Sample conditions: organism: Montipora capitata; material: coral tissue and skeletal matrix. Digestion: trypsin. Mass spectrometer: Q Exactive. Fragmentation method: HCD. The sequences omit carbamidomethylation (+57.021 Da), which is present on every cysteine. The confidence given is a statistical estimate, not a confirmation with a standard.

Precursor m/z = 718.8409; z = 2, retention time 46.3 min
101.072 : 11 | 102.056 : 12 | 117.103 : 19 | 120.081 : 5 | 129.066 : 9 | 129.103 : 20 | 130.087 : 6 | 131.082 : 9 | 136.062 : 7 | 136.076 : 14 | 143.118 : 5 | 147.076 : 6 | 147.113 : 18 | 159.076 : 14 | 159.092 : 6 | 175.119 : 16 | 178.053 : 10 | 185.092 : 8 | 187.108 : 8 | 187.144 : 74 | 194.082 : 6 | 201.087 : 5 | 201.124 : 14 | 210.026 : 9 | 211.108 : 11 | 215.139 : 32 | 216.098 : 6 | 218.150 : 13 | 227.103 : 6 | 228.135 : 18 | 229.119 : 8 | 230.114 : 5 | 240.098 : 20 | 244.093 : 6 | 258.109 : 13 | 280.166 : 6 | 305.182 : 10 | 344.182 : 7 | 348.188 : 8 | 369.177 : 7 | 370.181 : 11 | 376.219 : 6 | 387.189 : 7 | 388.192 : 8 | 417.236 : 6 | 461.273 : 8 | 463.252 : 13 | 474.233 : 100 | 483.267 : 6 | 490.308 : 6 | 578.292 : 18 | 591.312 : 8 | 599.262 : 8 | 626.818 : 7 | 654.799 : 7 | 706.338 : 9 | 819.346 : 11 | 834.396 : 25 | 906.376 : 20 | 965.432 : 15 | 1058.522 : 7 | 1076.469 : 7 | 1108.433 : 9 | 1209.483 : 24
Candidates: {"TLEQMGADQSASAK": "near certain"}
Mods: none; Chemical formula: C57H97N17O24S; Theoretical neutral mass: 1435.6613 Da; Mass error: +4.1 ppm; Matched intensity: 37%; Backbone bonds with an ion: 11 of 13; Precursor neutral mass: 1435.667 Da
Labelled peaks: 147.113 (y1); 218.150 (y2); 305.182 (y3); 376.219 (y4); 463.252 (y5); 591.312 (y6); 706.338 (y7); 834.396 (y9); 965.432 (y10); 215.139 (b2); 344.182 (b3); 129.103 (y1-18); 130.087 (y1-17); 201.124 (y2-17); 1076.469 (y11-17); 187.144 (a2); 230.114 (internal-ASA); 244.093 (internal-GAD); 101.072 (imm Q); 102.056 (imm E)